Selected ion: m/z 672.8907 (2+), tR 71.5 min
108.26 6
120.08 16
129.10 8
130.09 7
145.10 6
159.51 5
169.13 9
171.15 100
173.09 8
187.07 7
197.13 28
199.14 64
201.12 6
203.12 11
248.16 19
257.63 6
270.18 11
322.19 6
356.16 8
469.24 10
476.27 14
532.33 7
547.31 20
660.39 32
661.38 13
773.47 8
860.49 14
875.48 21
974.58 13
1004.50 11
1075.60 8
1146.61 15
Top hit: VVATNSIIADITK
Posterior probability: 0.99
Chemical formula: C59H105N15O20
Error: +0.6 ppm
Explained intensity: 60%
Backbone bonds with an ion: 7 of 12
Peak identities:
a2	171.15
b2	199.14
y6	660.39
y5	547.31
y2	248.16
y4	476.27
b3	270.18
y10	1075.60
y1-H2O	129.10
y7	773.47
internal AD	187.07
y1-NH3	130.09
y6-NH3++	322.19
internal SI	201.12

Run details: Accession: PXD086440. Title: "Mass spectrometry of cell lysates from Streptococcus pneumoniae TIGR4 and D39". Species listed for the study: Streptococcus pneumoniae TIGR4 and Streptococcus pneumoniae D39. Sample details: strain: D39; genotype: wild type; material: cell lysate; extract: size-exclusion fractions 4-5, >10 kDa, SDS-PAGE band. Enzyme used for proteolysis: trypsin. Mass spectrometer: Q Exactive HF. Fragmentation method: HCD.